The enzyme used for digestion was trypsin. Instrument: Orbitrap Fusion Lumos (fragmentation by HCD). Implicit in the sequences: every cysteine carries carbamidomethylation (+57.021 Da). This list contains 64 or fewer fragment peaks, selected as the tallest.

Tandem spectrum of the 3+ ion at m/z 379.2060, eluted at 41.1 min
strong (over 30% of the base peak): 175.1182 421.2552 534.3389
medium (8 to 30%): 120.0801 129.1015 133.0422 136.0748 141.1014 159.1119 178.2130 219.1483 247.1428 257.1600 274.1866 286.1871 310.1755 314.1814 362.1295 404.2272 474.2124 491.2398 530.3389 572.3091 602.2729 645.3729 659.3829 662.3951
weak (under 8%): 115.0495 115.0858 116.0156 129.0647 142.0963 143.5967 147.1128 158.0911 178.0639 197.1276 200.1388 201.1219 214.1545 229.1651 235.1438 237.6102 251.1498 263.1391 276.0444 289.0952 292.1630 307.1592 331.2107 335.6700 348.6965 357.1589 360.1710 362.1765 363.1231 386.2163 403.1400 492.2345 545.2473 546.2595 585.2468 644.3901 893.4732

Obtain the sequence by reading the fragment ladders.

Charge 3+ and m/z 379.2060 put the neutral mass of the precursor at 1134.596 Da.

y series, read from the C-terminus, beginning at water plus a proton (19.018):
y1 175.1182: +156.1004 = R
y2 274.1866: +99.0684 = V
y3 421.2552: +147.0686 = F
y4 534.3389: +113.0837 = L/I
y5 662.3951: +128.0562 = Q
y7 893.4732: +231.0781 = maybe A + C(+57.02); order not shown
Whole peptide (MH+) minus the last y ion: 242.13 = maybe E + L/I, or K + N; order not shown

Stepping through the b ions from the N-terminus, beginning from a proton (1.007):
b 314.1814: +313.1741 = a gap that this step does not resolve
b 474.2124: +160.0310 = C(+57.02)
b 602.2729: +128.0605 = Q

Across the two ladders, b 314.1814 to the complement of y 893.4732: 71.04 = A

What the steps support is [242.13]ACQLFVR; they leave the rest open. L = Leu or Ile.

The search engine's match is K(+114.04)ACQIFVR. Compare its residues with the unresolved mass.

K(+114.04) weighs 242.138, for the gap of 242.13.
Total: 1134.597 Da calculated, 1134.596 Da from the precursor.

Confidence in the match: 99%
Peak assignments:
imm F	120.0801
imm C(cam)	133.0422
y1-17	158.0911
y1	175.1182
FV-28 internal	219.1483
b3^2	237.6102
FV internal	247.1428
y2-17	257.1600
y2	274.1866
a2	286.1871
CQ internal	289.0952
b2	314.1814
y3-17	404.2272
y3	421.2552
b3	474.2124
y4	534.3389
b4-17	585.2468
b4	602.2729
y5-17	645.3729
y5	662.3951
y7	893.4732